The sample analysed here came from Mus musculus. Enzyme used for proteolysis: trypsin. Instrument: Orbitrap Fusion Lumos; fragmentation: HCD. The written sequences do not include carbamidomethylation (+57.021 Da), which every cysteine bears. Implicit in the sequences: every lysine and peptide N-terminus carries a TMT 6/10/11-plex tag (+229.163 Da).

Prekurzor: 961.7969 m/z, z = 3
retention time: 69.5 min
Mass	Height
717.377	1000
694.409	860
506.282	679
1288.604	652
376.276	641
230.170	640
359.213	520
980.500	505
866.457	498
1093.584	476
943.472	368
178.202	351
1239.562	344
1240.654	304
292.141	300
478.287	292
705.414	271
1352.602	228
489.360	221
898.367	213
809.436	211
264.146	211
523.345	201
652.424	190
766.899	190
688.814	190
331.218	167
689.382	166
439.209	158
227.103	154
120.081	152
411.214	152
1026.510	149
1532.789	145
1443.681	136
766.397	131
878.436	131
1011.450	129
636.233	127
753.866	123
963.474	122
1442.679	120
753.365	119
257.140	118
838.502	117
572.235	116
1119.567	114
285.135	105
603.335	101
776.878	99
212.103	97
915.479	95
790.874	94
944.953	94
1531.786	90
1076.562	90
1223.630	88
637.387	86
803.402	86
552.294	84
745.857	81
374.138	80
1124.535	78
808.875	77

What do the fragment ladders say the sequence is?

The neutral mass of the precursor (m/z 961.7969, 3+) is 2882.369 Da.

y ladder from the C-terminus, baseline water + proton = 19.018:
y1 376.276: +357.258 = K(+229.16)
y2 523.345: +147.069 = F
y3 637.387: +114.042 = N
y4 694.409: +57.022 = G
y5 809.436: +115.027 = tentatively D
y6 866.457: +57.021 = G
y7 980.500: +114.043 = N
y8 1093.584: +113.084 = L/I
y9 1240.654: +147.070 = F
y(n) 1531.786: +291.132 = a gap that could be Q + Y
From the last y ion up to MH+: 1351.59 = an unassigned stretch

b-ion ladder, read starting at the N-terminus, from a single proton (1.007):
b1 359.213: +358.206 = E with the terminal +229.16
b2 506.282: +147.069 = F
b3 603.335: +97.053 = P
b4 717.377: +114.042 = N
b6 943.472: +226.095 = a gap that could be E + P
b(n) 1352.602: +409.130 = an unassigned stretch

These singly charged ions give only part of the sequence: EFPN[gap 226.095][gap 409.130][gap 291.132]FLNG[gap 115.027]GNFK. Any L could be I.

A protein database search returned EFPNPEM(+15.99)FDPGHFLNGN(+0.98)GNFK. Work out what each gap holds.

226.095: PE, 226.095 by calculation
409.130: M(+15.99)FD, 409.131 by calculation
291.132: PGH, 291.133 by calculation
115.027: N(+0.98), 115.027 by calculation
Its calculated mass is 2882.374 Da, and the precursor gives 2882.369.

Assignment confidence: 0.99
Ion assignments: 717.377 -> b4 | 694.409 -> y4 | 506.282 -> b2 | 1288.604 -> b9-CH4SO | 376.276 -> y1 | 230.170 -> intact tag | 359.213 -> b1 | 980.500 -> y7 | 866.457 -> y6 | 1093.584 -> y8 | 943.472 -> b6 | 1240.654 -> y9 | 292.141 -> internal PGH | 478.287 -> a2 | 1352.602 -> b9 | 809.436 -> y5 | 523.345 -> y2 | 766.899 -> y12^2 iso1 | 331.218 -> a1 | 689.382 -> a4 | 439.209 -> internal PGHF | 227.103 -> internal PE | 120.081 -> imm F | 1026.510 -> b7-CH4SO | 1532.789 -> y12 iso1 | 1443.681 -> b11-CH4SO iso1 | 766.397 -> y12^2 | 636.233 -> internal PEM(+15.99)FD | 963.474 -> y7-NH3 | 1442.679 -> b11-CH4SO | 257.140 -> internal HF-CO | 285.135 -> internal HF | 603.335 -> b3 | 212.103 -> internal PN | 915.479 -> a6 | 1531.786 -> y12 | 1076.562 -> y8-NH3 | 1223.630 -> y9-NH3 | 637.387 -> y3 | 552.294 -> internal PGHFL | 374.138 -> internal PEM(+15.99)